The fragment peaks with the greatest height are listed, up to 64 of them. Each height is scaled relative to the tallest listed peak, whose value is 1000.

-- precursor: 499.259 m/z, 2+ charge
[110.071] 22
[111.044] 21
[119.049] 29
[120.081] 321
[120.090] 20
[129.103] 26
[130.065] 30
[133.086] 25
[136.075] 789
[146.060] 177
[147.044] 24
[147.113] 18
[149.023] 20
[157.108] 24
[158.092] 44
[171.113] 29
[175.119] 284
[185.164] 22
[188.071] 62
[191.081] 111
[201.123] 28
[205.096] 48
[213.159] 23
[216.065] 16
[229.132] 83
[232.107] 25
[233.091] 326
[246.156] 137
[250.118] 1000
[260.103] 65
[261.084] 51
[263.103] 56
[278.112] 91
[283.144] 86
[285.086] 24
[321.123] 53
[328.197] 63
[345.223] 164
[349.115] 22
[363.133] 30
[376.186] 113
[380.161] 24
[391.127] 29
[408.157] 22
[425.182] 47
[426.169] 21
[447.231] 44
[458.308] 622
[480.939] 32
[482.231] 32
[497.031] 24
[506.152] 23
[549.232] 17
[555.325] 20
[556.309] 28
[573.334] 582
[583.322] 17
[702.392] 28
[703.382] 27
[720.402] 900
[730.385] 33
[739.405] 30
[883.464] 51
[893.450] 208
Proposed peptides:
- NYFDLVAR, 99%
Modifications: none; Calculated mass: 996.5029 Da; Matched intensity: 76%; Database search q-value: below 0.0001; Neutral mass: 996.503 Da
Fragment assignments:
| m/z | ion |
|---|---|
| 250.118 | a2+ |
| 720.402 | y6+ |
| 136.075 | imm(Y) |
| 458.308 | y4+ |
| 573.334 | y5+ |
| 120.081 | imm(F) |
| 175.119 | y1+ |
| 345.223 | y3+ |
| 246.156 | y2+ |
| 376.186 | int FDL |
| 278.112 | b2+ |
| 229.132 | y2-NH3+ |
| 260.103 | b2-H2O+ |
| 328.197 | y3-NH3+ |
| 263.103 | int FD |
| 883.464 | y7+ |
| 261.084 | b2-NH3+ |
| 425.182 | b3+ |
| 158.092 | y1-NH3+ |
| 171.113 | int VA |
| 702.392 | y6-H2O+ |
| 556.309 | y5-NH3+ |
| 703.382 | y6-NH3+ |
| 157.108 | y1-H2O+ |
| 213.159 | int LV |
| 185.164 | int LV-CO |
| 408.157 | b3-NH3+ |
| 555.325 | y5-H2O+ |

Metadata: Protein cleavage by trypsin. Fragmentation by HCD; spectra measured on Q Exactive.